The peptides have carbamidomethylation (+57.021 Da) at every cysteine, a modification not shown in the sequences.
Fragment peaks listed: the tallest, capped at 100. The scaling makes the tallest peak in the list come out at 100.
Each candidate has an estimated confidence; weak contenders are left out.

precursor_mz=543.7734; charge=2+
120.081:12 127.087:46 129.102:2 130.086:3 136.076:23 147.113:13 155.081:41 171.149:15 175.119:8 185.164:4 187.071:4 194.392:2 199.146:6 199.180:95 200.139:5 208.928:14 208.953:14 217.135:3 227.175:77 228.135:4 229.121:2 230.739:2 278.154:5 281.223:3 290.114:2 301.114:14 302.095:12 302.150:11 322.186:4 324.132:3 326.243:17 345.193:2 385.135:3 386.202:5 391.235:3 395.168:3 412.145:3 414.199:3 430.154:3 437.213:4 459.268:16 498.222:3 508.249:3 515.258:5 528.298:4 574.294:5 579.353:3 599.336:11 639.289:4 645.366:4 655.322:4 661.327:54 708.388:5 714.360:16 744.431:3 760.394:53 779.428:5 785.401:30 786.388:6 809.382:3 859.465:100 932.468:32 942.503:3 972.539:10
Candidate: GPFADAHLMK 99%
Chemical formula: C49H75N13O13S; Theoretical neutral mass: 1085.5328 Da; Error: -0.5 ppm; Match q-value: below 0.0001; Order not fixed by the main ion series: none
Fragment annotation:
147.113  y1 +K
278.154  y2 +M
391.235  y3 +L
528.298  y4 +H
599.336  y5 +A
714.360  y6 +D
785.401  y7 +A
932.468  y8 +F
515.258  y9 2+ +P
155.081  b2 +GP
302.150  b3 +F
809.382  b8
129.102  y1-H2O
130.086  y1-NH3
127.087  a2
322.186  internal AHL
324.132  internal DAH
395.168  internal ADAH
437.213  internal DAHL
639.289  internal PFADAH
120.081  Imm-F
Apparently also in the isolation window: IIVVSDNVAR/2 at m/z 543.32, with y1 175.119, b2 227.175, b3 326.243, y4 459.268, y5 574.294, y6 661.327, y7 760.394, y8 859.465

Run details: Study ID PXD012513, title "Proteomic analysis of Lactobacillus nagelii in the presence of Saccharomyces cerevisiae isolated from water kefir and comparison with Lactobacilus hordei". Conditions of this sample: organism: Liquorilactobacillus hordei; strain: TMW 1.1822; material: whole culture cells; treatment: none (single culture); time: 10 hour; medium: water kefir medium. Digest: trypsin. Fragmentation was carried out by HCD, with Q Exactive HF as the instrument.